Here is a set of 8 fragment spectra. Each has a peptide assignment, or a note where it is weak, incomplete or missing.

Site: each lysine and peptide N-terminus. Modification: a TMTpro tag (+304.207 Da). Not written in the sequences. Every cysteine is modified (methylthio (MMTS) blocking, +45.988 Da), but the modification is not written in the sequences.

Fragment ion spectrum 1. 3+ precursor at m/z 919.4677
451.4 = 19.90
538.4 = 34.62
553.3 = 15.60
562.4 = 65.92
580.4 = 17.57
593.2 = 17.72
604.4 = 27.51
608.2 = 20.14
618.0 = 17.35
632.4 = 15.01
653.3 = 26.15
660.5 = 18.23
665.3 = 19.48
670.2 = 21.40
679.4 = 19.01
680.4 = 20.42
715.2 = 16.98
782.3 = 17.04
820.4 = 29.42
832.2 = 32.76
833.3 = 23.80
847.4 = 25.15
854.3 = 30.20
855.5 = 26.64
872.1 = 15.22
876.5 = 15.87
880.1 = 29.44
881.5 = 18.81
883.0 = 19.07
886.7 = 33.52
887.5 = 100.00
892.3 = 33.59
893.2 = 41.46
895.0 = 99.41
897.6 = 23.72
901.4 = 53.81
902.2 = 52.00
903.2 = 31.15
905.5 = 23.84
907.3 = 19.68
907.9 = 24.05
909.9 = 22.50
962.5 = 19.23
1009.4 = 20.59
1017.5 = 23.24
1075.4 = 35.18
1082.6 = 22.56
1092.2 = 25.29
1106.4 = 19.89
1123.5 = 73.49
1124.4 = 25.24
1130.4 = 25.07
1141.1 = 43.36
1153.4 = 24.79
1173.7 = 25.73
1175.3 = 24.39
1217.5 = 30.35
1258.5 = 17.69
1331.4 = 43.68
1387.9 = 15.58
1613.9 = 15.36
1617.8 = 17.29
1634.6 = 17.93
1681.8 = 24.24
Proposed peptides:
  SDTPQSPSLNSSQPTNSADSK | 0.99
Mods: only the fixed ones
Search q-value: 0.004
Source protein: SH3 and multiple ankyrin repeat domains protein 2 (SHANK2, Q9UPX8)
Stretches of unproven order: S1-T3, P4-Q5, S6-P7, S8-L9, S12-Q13, P14-A18
Ions assigned:
| m/z | ion |
|---|---|
| 451.4 | y1 |
| 538.4 | y2 |
| 653.3 | y3 |
| 1123.5 | y8 |
| 562.4 | y8 2+ |
| 670.2 | y10 2+ |
| 962.5 | y16 2+ |
| 1075.4 | y18 2+ |
| 608.2 | b3 |
| 1017.5 | b7 |
| 1217.5 | b9 |
| 1331.4 | b10 |
| 1153.4 | b20 2+ |
| 1009.4 | y7-NH3 |
| 1106.4 | y8-NH3 |
| 580.4 | a3 |
| 1124.4 | y8 13C |

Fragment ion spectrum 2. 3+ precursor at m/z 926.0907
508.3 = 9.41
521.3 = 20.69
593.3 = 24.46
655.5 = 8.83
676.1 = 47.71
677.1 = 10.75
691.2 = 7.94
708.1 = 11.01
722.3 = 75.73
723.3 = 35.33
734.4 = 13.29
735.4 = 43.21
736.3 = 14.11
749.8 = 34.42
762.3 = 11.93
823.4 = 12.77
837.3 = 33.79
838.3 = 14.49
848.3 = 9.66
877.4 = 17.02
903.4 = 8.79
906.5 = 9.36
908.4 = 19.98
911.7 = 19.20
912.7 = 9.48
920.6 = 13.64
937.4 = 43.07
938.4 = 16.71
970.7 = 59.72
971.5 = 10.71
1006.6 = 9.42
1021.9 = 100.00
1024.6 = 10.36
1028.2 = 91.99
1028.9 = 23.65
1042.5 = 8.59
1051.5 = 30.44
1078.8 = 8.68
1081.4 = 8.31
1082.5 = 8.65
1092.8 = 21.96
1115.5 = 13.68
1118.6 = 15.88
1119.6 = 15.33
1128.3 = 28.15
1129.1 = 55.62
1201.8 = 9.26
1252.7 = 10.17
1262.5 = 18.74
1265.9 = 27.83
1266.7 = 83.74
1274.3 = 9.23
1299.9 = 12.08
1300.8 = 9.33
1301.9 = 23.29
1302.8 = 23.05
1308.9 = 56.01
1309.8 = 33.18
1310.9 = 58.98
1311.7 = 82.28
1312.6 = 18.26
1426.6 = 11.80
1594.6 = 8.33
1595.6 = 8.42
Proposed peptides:
  TDVDSDSWSEIREDDEAFEAR | 0.99
Mods: only the fixed ones
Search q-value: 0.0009
Source protein: Ankyrin-2 (ANK2, Q01484)
Stretches of unproven order: T1-D2, V3-D4, S5-D6, W8-E10, I11-R12, E13-D14, A17-F18
Ions assigned:
| m/z | ion |
|---|---|
| 593.3 | y5 |
| 722.3 | y6 |
| 837.3 | y7 |
| 1081.4 | y9 |
| 676.1 | y11 2+ |
| 877.4 | y14 2+ |
| 920.6 | y15 2+ |
| 1021.9 | y17 2+ |
| 521.3 | b2 |
| 735.4 | b4 |
| 937.4 | b6 |
| 1024.6 | b7 |
| 1426.6 | b10 |
| 848.3 | b12 2+ |
| 970.7 | b14 2+ |
| 1028.2 | b15 2+ |
| 1092.8 | b16 2+ |
| 1201.8 | b18 2+ |
| 1265.9 | b19 2+ |
| 1301.9 | b20 2+ |
| 1128.3 | b17 2+ or y19 2+ |
| 723.3 | y6 13C |
| 736.3 | b4 13C |
| 838.3 | y7 13C |
| 938.4 | b6 13C |

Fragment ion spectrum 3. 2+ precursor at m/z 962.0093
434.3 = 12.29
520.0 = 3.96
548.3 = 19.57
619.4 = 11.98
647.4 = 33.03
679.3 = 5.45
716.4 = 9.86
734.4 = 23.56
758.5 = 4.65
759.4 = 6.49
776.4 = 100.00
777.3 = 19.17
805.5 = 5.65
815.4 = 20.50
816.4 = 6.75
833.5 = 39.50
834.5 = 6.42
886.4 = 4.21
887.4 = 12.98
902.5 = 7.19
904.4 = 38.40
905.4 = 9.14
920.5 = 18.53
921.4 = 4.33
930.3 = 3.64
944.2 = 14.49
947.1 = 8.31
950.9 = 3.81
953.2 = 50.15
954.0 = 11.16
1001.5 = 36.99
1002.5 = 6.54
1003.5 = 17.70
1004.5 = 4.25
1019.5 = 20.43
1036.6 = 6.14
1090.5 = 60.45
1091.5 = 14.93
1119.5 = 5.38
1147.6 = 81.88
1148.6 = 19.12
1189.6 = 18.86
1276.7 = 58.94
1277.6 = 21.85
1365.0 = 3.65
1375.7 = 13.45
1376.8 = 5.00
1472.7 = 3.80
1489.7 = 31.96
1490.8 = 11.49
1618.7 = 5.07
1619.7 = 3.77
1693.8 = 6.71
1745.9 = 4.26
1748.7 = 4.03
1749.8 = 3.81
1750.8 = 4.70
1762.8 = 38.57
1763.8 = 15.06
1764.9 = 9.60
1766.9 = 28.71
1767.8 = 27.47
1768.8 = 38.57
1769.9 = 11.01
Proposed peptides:
  ENVSVSVQPGSSSVSR | 0.99
Mods: only the fixed ones
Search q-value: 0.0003
Source protein: Capping protein-inhibiting regulator of actin dynamics (CRACD, Q6ZU35)
Stretches of unproven order: G10-S15
Ions assigned:
| m/z | ion |
|---|---|
| 679.3 | y7 |
| 776.4 | y8 |
| 904.4 | y9 |
| 1003.5 | y10 |
| 1090.5 | y11 |
| 1189.6 | y12 |
| 1276.7 | y13 |
| 1375.7 | y14 |
| 1489.7 | y15 |
| 434.3 | b1 |
| 548.3 | b2 |
| 647.4 | b3 |
| 734.4 | b4 |
| 833.5 | b5 |
| 920.5 | b6 |
| 1019.5 | b7 |
| 1147.6 | b8 |
| 1748.7 | b15 |
| 758.5 | y8-H2O |
| 759.4 | y8-NH3 |
| 886.4 | y9-H2O |
| 887.4 | y9-NH3 |
| 1472.7 | y15-NH3 |
| 716.4 | b4-H2O |
| 815.4 | b5-H2O |
| 902.5 | b6-H2O |
| 1001.5 | b7-H2O |
| 619.4 | a3 |
| 805.5 | a5 |
| 953.2 | precursor-H2O 2+ |
| 777.3 | y8 13C |
| 834.5 | b5 13C |
| 905.4 | y9 13C |
| 921.4 | b6 13C |
| 1004.5 | y10 13C |
| 1091.5 | y11 13C |
| 1148.6 | b8 13C |
| 1277.6 | y13 13C |
| 1376.8 | y14 13C |
| 1490.8 | y15 13C |
| 1749.8 | b15 13C |

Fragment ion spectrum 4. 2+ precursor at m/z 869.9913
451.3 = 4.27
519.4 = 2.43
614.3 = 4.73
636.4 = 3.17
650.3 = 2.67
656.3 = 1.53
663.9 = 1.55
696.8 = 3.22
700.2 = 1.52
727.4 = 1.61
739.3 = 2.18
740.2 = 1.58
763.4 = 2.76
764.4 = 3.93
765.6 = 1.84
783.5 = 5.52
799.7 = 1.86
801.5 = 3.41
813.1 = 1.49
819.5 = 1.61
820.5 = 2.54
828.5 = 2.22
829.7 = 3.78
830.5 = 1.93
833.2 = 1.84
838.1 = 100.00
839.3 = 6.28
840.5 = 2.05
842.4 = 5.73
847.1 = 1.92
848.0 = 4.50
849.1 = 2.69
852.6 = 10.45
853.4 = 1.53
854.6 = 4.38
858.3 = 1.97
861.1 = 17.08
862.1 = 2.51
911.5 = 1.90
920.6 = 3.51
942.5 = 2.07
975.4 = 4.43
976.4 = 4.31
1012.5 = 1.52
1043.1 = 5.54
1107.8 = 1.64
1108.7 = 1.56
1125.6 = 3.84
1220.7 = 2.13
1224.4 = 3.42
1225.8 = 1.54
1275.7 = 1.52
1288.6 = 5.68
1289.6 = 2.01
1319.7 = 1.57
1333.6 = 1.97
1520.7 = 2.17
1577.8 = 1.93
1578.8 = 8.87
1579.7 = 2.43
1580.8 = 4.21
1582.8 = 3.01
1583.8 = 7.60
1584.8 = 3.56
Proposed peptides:
  TLMM[Oxidation]NTLYK | 0.80
  TLM[Oxidation]MNTLYK | 0.05
Positional isomers that this scan does not fully resolve.
Source protein: Inner nuclear membrane protein Man1 (LEMD3, Q9Y2U8)
Ions assigned for the first candidate:
| m/z | ion |
|---|---|
| 451.3 | y1 |
| 614.3 | y2 |
| 828.5 | y4 |
| 942.5 | y5 |
| 1220.7 | y7 |
| 519.4 | b2 |
| 650.3 | b3 |
| 911.5 | b5 |
| 1125.6 | b7 |
| 1288.6 | b8 |
| 861.1 | precursor-H2O 2+ |
| 1289.6 | b8 13C |

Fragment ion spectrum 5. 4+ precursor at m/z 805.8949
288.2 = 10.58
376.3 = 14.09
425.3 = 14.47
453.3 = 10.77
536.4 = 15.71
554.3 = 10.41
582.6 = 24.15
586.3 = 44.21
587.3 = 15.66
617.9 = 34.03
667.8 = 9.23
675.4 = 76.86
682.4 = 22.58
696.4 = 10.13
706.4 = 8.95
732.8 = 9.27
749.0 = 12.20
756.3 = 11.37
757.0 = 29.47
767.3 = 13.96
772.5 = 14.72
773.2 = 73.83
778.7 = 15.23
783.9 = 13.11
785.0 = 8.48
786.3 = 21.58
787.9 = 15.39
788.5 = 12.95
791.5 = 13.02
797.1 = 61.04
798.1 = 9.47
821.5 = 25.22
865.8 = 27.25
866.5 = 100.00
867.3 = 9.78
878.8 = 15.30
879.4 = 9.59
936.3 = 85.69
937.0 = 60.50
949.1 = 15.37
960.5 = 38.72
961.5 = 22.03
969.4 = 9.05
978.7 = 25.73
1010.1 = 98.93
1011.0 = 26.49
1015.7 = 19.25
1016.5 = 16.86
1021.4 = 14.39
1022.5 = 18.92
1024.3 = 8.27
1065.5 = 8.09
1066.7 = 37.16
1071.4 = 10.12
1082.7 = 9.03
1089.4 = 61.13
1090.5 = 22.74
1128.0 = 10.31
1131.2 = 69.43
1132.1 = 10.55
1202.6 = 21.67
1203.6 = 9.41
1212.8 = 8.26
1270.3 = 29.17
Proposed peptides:
  APKEEADYEDDFLEYDQEHIR | 0.99
Mods: only the fixed ones
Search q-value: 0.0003
Source protein: Endoribonuclease Dicer (DICER1, Q9UPY3)
Stretches of unproven order: P2-K3, D7-Y8, D11-F12, I20-R21
Ions assigned:
| m/z | ion |
|---|---|
| 288.2 | y2 |
| 425.3 | y3 |
| 554.3 | y4 |
| 682.4 | y5 |
| 797.1 | y6 |
| 960.5 | y7 |
| 1089.4 | y8 |
| 1202.6 | y9 |
| 732.8 | y11 2+ |
| 376.3 | b1 |
| 453.3 | b3 2+ |
| 582.6 | b5 2+ |
| 617.9 | b6 2+ |
| 757.0 | b8 2+ |
| 821.5 | b9 2+ |
| 879.4 | b10 2+ |
| 1010.1 | b12 2+ |
| 1066.7 | b13 2+ |
| 1131.2 | b14 2+ |
| 1212.8 | b15 2+ |
| 1270.3 | b16 2+ |
| 978.7 | b19 3+ |
| 1071.4 | y8-H2O |
| 675.4 | y10 2+ or b7 2+ |
| 936.3 | y14 2+ or b11 2+ |
| 798.1 | y6 13C |
| 961.5 | y7 13C |
| 1090.5 | y8 13C |
| 1203.6 | y9 13C |

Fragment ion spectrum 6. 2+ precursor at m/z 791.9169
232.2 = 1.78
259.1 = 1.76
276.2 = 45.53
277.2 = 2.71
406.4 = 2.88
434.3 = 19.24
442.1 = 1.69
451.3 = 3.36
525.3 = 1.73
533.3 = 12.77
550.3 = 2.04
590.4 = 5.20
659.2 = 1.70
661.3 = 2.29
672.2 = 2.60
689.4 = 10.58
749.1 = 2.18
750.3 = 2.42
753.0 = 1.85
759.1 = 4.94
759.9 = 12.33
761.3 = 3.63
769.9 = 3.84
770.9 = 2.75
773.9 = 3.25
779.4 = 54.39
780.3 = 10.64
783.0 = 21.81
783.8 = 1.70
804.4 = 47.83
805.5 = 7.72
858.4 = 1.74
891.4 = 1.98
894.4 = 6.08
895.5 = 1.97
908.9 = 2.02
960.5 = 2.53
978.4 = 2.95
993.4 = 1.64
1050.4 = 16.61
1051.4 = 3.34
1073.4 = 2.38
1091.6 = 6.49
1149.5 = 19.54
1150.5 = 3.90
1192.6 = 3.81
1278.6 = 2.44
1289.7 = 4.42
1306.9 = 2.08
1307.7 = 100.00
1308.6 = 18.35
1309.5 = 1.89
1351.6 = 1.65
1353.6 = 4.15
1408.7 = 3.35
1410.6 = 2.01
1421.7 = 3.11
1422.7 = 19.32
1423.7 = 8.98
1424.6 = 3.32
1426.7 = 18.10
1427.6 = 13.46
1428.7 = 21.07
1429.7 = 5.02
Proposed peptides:
  EVGVDSSLTDTR | 0.99
Mods: only the fixed ones
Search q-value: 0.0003
Source protein: Serine/threonine-protein kinase Nek1 (NEK1, Q96PY6)
Stretches of unproven order: none
Ions assigned:
| m/z | ion |
|---|---|
| 276.2 | y2 |
| 779.4 | y7 |
| 894.4 | y8 |
| 1050.4 | y10 |
| 1149.5 | y11 |
| 434.3 | b1 |
| 533.3 | b2 |
| 590.4 | b3 |
| 689.4 | b4 |
| 804.4 | b5 |
| 891.4 | b6 |
| 978.4 | b7 |
| 1091.6 | b8 |
| 1192.6 | b9 |
| 1307.7 | b10 |
| 1408.7 | b11 |
| 259.1 | y2-NH3 |
| 761.3 | y7-H2O |
| 960.5 | b7-H2O |
| 1289.7 | b10-H2O |
| 406.4 | a1 |
| 783.0 | precursor-H2O 2+ |
| 780.3 | y7 13C |
| 805.5 | b5 13C |
| 895.5 | y8 13C |
| 1051.4 | y10 13C |
| 1150.5 | y11 13C |
| 1308.6 | b10 13C |

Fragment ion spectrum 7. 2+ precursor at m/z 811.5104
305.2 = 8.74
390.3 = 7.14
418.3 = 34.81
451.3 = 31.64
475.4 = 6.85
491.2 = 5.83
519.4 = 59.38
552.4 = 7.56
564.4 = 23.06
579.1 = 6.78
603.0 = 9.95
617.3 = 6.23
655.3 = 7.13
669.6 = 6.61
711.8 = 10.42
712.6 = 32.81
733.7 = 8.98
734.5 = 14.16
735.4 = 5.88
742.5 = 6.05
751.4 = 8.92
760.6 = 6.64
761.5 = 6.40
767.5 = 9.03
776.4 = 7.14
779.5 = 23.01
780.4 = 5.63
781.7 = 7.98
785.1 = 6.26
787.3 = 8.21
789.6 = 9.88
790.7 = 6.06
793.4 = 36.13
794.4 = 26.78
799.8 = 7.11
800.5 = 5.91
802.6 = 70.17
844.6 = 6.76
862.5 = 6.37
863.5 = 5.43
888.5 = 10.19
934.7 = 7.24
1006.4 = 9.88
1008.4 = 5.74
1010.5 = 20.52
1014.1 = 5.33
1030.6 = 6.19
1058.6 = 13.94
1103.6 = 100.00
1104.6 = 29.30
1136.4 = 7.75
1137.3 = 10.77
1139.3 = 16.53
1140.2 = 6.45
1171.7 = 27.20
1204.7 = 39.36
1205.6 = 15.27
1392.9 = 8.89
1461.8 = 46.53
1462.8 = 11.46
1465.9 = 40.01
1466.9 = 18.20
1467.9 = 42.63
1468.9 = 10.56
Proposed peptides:
  LTPGSQGLLK | 0.99
Mods: only the fixed ones
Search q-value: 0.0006
Source protein: Zinc finger protein with KRAB and SCAN domains 4 (ZKSCAN4, Q969J2)
Stretches of unproven order: P3-G4, G7-L8
Ions assigned:
| m/z | ion |
|---|---|
| 451.3 | y1 |
| 564.4 | y2 |
| 734.5 | y4 |
| 862.5 | y5 |
| 475.4 | y6 2+ |
| 1103.6 | y8 |
| 552.4 | y8 2+ |
| 1204.7 | y9 |
| 603.0 | y9 2+ |
| 418.3 | b1 |
| 519.4 | b2 |
| 760.6 | b5 |
| 888.5 | b6 |
| 1058.6 | b8 |
| 1171.7 | b9 |
| 844.6 | y5-H2O |
| 655.3 | b4-H2O |
| 742.5 | b5-H2O |
| 390.3 | a1 |
| 1030.6 | a8 |
| 802.6 | precursor-H2O 2+ |
| 735.4 | y4 13C |
| 1104.6 | y8 13C |
| 1205.6 | y9 13C |

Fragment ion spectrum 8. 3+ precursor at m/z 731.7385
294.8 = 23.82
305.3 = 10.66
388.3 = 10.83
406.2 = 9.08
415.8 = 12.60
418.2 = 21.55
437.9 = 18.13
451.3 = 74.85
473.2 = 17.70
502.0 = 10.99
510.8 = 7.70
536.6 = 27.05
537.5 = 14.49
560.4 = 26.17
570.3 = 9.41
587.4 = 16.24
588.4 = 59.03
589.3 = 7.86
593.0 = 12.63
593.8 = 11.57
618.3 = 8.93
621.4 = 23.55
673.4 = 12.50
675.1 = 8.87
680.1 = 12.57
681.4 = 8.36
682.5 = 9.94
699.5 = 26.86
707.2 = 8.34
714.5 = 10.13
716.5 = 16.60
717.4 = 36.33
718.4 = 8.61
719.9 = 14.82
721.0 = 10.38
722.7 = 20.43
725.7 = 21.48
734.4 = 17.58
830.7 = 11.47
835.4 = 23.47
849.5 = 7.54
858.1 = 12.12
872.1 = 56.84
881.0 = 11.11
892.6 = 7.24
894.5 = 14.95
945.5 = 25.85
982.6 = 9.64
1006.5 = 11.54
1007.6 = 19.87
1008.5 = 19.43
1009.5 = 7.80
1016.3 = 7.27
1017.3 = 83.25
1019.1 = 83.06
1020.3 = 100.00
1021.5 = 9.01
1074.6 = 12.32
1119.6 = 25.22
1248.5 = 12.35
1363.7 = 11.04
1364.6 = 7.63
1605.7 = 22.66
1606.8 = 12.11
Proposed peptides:
  TSQLTGQVEDLEHK | 0.99
Mods: only the fixed ones
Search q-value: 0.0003
Source protein: Centromere protein F (CENPF, P49454)
Stretches of unproven order: S2-Q3
Ions assigned:
| m/z | ion |
|---|---|
| 451.3 | y1 |
| 588.4 | y2 |
| 294.8 | y2 2+ |
| 717.4 | y3 |
| 415.8 | y4 2+ |
| 945.5 | y5 |
| 473.2 | y5 2+ |
| 1074.6 | y6 |
| 587.4 | y7 2+ |
| 680.1 | y9 2+ |
| 894.5 | y13 2+ |
| 406.2 | b1 |
| 621.4 | b3 |
| 734.4 | b4 |
| 835.4 | b5 |
| 418.2 | b5 2+ |
| 892.6 | b6 |
| 510.8 | b7 2+ |
| 1119.6 | b8 |
| 560.4 | b8 2+ |
| 1248.5 | b9 |
| 1363.7 | b10 |
| 682.5 | b10 2+ |
| 1605.7 | b12 |
| 872.1 | b13 2+ |
| 570.3 | y2-H2O |
| 699.5 | y3-H2O |
| 716.5 | b4-H2O |
| 673.4 | b10-H2O 2+ |
| 725.7 | precursor-H2O 3+ |
| 589.3 | y2 13C |
| 718.4 | y3 13C |
| 1364.6 | b10 13C |
| 1606.8 | b12 13C |

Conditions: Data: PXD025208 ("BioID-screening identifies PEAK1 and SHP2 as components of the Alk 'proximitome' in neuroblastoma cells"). Derived from Homo sapiens. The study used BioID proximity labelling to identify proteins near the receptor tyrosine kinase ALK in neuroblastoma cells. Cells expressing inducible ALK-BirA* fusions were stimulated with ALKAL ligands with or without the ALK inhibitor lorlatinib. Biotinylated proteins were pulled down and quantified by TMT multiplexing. Streptavidin pull-down of biotinylated proteins, on-bead LysC/trypsin digestion, TMTpro 16-plex labelling, high-pH reversed-phase fractionation into 5 fractions; nanoLC C18 on Orbitrap Fusion Lumos, SPS-MS3 reporter quantitation. Recorded for this sample: strain: neuroblastoma cell line expressing inducible ALK-BirA*; material: cells; extract: streptavidin pull-down of biotinylated proteins. Cleavage enzyme: trypsin. Instrument: Orbitrap Fusion Lumos (fragmentation by CID). Fragment tolerance: 0.5 m/z.